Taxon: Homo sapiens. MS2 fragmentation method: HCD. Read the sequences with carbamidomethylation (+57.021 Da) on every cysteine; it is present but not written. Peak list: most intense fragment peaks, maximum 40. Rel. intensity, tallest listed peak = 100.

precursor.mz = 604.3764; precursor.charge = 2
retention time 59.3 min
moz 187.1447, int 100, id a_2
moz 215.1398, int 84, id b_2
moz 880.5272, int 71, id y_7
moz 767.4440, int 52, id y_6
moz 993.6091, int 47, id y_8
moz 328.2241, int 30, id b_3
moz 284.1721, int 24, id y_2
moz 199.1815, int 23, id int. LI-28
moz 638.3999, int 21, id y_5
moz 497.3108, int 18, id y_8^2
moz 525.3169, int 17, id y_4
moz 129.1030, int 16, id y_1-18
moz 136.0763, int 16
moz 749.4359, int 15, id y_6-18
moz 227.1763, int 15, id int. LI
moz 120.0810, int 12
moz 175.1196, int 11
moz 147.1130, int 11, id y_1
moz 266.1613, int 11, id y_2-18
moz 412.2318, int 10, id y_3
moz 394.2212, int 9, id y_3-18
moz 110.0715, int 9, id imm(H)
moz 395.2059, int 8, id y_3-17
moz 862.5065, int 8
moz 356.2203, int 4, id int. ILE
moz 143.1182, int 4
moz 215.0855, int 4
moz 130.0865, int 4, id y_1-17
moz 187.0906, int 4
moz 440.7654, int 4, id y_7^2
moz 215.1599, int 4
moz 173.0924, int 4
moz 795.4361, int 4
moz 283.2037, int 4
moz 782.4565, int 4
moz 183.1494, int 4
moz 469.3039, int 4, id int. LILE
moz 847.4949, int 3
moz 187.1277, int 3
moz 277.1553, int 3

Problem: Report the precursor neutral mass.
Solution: 1206.738 Da, i.e. (m/z − 1.00728) × 2.

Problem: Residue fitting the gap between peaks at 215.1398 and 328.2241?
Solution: The two peaks differ by 113.0843; this matches leucine or isoleucine (L/I), residue mass 113.0841.

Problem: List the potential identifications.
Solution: TLILELLQHK, very strong

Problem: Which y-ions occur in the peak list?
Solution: y1, y2, y3, y4, y5, y6, y7 and y8.

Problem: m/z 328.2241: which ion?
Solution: m/z 328.2241 = b_3; the first 3 residues (TLI), charge 1+.

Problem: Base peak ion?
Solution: The identity of the m/z 187.1447 peak is a_2: the first 2 residues (TL), charge 1+, minus CO.